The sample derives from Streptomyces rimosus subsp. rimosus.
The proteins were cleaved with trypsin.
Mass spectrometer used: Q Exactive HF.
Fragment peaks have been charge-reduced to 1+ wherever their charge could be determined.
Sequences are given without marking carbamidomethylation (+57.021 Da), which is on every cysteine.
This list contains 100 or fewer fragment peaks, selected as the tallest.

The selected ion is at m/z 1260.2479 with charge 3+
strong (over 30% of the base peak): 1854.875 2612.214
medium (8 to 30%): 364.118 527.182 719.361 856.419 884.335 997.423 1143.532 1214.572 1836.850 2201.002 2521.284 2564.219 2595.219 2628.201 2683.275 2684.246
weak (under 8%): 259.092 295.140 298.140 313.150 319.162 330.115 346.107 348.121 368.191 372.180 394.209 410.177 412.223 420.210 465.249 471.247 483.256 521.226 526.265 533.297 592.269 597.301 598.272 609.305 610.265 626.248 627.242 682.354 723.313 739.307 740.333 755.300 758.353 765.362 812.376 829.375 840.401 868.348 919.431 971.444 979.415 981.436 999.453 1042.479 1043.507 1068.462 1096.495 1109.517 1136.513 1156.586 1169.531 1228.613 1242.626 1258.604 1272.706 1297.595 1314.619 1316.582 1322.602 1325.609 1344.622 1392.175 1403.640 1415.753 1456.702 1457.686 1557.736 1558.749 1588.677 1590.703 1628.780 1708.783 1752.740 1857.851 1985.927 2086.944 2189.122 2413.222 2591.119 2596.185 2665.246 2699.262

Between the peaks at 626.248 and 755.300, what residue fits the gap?
gap=129.052; residue=glutamate (E); residue mass=129.043

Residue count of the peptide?
35 amino acid residues.

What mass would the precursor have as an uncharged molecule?
3777.722 Da, where the mass equals 3 times (m/z − 1.00728).

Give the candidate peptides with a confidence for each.
1. DTM[+15.9949]YVEELVAPNTVNTMPEATLEATADHGEITGDK 0.99

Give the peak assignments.
259.092 is int. EE, 295.140 is int. PNT-H2O, 298.140 is int. PEA, 313.150 is int. PNT, 319.162 is y3+, 346.107 is b3-H2O+, 364.118 is b3+, 372.180 is int. EEL, 410.177 is int. M[+15.9949]YV, 412.223 is int. PNTV, 420.210 is y4+, 471.247 is int. VEEL, 521.226 is int. YVEE, 526.265 is int. PNTVN, 527.182 is b4+, 533.297 is y5+, 626.248 is b5+, 719.361 is y7+, 755.300 is b6+, 856.419 is y8+, 884.335 is b7+, 919.431 is y18-NH3++, 971.444 is y9+, 979.415 is b8-H2O+, 997.423 is b8+, 1042.479 is y10+, 1096.495 is b9+, 1143.532 is y11+, 1214.572 is y12+, 1297.595 is y25-H2O++, 1314.619 is b12-CH4SO+, 1325.609 is y13-H2O+, 1456.702 is y14+, 1557.736 is y15+, 1558.749 is y15+ isotope, 1628.780 is y16+, 1836.850 is y18-H2O+, 1854.875 is y18+, 1985.927 is y19+, 2086.944 is y20+, 2201.002 is y21+, 2595.219 is y25-NH3+, 2612.214 is y25+, 2665.246 is y26-H2O+, 2683.275 is y26+

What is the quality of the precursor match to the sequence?
The m/z should be 1260.2485 in theory, so the error is -0.5 ppm.